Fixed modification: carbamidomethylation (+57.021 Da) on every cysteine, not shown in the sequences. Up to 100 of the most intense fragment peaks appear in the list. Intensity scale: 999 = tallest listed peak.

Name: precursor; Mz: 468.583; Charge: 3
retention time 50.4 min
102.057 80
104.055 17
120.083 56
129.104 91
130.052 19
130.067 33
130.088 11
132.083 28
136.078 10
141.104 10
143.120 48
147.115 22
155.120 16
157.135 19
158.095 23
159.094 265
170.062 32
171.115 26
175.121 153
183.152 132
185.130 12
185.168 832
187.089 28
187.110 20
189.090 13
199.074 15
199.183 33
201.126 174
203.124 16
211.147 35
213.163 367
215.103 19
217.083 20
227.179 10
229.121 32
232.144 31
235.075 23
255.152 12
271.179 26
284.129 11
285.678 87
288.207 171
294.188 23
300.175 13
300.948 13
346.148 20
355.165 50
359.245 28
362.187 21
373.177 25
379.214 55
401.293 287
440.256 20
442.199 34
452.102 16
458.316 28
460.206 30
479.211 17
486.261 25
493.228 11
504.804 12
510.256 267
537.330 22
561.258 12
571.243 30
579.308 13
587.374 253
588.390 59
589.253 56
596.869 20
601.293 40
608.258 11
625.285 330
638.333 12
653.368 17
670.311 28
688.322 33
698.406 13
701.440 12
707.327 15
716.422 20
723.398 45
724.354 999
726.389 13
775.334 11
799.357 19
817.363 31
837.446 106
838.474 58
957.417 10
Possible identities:
1. DIKEDSEWLIR | 99%
Calculated mass: 1402.7092 Da
Intensity explained: 30%
Bonds covered: 8 of 10
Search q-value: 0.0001
Assignments:
m/z 102.057: E immonium
m/z 158.095: y1-NH3
m/z 159.094: W immonium
m/z 175.121: y1
m/z 201.126: a2
m/z 229.121: b2
m/z 271.179: y2-NH3
m/z 285.678: y4-NH3++
m/z 288.207: y2
m/z 294.188: y4++
m/z 355.165: KED-H2O internal
m/z 373.177: KED internal
m/z 401.293: y3
m/z 460.206: KEDS internal
m/z 486.261: b4
m/z 493.228: b8-H2O++
m/z 579.308: y9-H2O++
m/z 587.374: y4
m/z 601.293: b5
m/z 670.311: b6-H2O
m/z 688.322: b6
m/z 698.406: y5-H2O
m/z 716.422: y5
m/z 799.357: b7-H2O
m/z 817.363: b7

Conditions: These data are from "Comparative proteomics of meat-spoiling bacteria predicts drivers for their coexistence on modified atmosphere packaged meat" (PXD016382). Sample details: material: bacterial cells; medium: meat simulation medium; time: exponential growth phase. Proteins were subjected to digestion with trypsin. How were the spectra acquired? On Q Exactive HF-X, using HCD.